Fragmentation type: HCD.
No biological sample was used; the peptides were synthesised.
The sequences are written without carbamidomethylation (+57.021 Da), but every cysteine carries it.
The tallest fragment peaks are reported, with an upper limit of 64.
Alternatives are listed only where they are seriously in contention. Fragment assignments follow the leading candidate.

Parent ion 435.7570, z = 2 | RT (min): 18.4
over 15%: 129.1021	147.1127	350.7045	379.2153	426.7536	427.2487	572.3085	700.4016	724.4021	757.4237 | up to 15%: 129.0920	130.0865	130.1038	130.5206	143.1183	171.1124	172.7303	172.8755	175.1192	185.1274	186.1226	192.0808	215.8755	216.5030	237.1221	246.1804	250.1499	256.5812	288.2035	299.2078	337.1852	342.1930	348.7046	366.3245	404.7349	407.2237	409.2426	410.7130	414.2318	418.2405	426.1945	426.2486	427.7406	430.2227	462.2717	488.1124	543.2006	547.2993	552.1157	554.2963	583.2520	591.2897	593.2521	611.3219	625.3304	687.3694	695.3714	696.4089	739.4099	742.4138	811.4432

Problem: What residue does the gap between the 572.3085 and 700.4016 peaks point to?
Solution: It works out to 128.0931, which fits lysine (K) (residue mass 128.0950).

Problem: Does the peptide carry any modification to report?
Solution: No, there is none to report.

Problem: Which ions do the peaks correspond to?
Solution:
147.1127	y1
246.1804	y2
409.2426	y3
572.3085	y4
700.4016	y5
350.7045	y5(2+)
757.4237	y6
379.2153	y6(2+)
171.1124	b2
299.2078	b3
462.2717	b4
625.3304	b5
724.4021	b6
129.1021	y1-18
130.0865	y1-17
554.2963	y4-18
342.1930	y5-17(2+)
143.1183	a2
696.4089	a6
426.7536	precursor-18(2+)
427.2487	precursor-17(2+)
186.1226	internal GK
130.1038	y1-18 13C

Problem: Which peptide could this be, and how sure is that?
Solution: LGKYYVK, 99%

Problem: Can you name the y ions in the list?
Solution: y1, y2, y3, y4, y5 and y6.

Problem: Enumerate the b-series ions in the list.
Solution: b2, b3, b4, b5 and b6.

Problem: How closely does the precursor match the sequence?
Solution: The calculated m/z is 435.7578, so the error is -1.9 ppm.